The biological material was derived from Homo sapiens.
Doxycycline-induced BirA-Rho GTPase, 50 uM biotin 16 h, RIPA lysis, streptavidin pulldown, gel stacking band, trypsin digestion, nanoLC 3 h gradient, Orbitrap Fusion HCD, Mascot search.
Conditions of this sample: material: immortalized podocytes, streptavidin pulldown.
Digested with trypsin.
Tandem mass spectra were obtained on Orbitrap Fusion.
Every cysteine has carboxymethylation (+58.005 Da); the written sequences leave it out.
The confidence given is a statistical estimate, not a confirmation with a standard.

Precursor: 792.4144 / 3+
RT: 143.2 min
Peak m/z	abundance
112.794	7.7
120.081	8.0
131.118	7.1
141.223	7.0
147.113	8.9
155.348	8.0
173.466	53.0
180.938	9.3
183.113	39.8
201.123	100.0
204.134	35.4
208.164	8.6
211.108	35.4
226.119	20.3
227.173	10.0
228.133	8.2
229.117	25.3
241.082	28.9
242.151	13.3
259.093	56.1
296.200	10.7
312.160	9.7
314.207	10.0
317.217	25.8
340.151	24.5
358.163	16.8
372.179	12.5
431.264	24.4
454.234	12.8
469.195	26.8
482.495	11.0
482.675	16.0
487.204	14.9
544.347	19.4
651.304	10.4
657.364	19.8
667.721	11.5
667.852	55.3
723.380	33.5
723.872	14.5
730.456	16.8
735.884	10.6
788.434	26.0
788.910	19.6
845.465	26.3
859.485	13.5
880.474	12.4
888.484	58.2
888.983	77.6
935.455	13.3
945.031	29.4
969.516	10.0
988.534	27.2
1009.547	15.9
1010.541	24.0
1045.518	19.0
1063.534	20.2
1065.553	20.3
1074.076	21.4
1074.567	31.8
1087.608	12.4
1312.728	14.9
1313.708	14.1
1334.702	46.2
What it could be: no confident match
Observed mass: 2374.221 Da